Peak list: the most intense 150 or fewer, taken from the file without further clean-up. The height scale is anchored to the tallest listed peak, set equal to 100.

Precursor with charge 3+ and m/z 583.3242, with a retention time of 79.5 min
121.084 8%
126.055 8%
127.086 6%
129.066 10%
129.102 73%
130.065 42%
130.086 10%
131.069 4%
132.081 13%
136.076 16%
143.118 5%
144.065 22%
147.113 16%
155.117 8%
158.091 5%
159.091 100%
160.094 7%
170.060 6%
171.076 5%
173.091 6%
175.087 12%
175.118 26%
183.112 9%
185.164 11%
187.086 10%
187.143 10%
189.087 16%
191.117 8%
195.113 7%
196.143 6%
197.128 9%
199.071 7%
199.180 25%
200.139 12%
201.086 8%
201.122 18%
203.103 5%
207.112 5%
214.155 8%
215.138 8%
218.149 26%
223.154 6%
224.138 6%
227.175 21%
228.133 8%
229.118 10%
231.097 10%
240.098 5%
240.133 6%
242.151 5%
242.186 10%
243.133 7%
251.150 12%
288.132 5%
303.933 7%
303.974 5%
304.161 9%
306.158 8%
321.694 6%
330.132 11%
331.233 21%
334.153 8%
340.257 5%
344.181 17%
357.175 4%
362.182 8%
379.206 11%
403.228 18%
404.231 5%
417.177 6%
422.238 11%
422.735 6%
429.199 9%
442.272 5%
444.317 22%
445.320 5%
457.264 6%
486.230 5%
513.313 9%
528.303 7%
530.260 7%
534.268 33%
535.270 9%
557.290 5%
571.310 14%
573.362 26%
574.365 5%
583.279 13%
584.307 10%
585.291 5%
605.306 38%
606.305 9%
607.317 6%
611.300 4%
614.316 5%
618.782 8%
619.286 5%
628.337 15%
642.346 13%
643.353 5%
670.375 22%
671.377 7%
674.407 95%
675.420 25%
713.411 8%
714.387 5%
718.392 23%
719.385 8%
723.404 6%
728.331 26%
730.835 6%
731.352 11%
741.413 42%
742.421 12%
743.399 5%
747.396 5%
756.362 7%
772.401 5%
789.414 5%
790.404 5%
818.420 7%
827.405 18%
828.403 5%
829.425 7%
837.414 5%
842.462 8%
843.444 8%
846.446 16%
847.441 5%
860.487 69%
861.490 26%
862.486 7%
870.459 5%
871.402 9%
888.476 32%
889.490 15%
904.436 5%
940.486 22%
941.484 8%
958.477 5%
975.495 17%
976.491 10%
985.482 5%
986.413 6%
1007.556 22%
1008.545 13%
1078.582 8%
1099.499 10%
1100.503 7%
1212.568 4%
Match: LKAEEVAFWTELLAK, very strong, 99%
Modifications: none
Formula: C83H130N18O23
Precursor error: -2.8 ppm
Intensity explained: 40%
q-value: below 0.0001
Observed mass: 1746.951 Da
Order not shown by the fragments: L1-K2, A3-E5
Identified fragments:
* 129.102 = y_1-H2O
* 130.086 = y_1-NH3
* 147.113 = y_1
* 159.091 = Imm-W
* 160.094 = Imm-W isotope
* 200.139 = y_2-H2O
* 201.122 = y_2-NH3
* 218.149 = y_2
* 242.186 = b_2
* 330.132 = int. AEE
* 331.233 = y_3
* 344.181 = int. TEL
* 417.177 = int. WTE
* 429.199 = int. AEEV
* 444.317 = y_4
* 445.320 = y_4 isotope
* 457.264 = int. TELL
* 530.260 = int. WTEL
* 571.310 = b_5
* 573.362 = y_5
* 574.365 = y_5 isotope
* 670.375 = b_6
* 671.377 = b_6 isotope
* 674.407 = y_6
* 723.404 = b_7-H2O
* 741.413 = b_7
* 742.421 = b_7 isotope
* 860.487 = y_7
* 861.490 = y_7 isotope
* 862.486 = y_7 2nd isotope
* 888.476 = b_8
* 1007.556 = y_8
* 1078.582 = y_9

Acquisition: Taxonomy: Mus musculus. The protease here was trypsin. Instrument used: Q Exactive HF. Fragmentation used: HCD.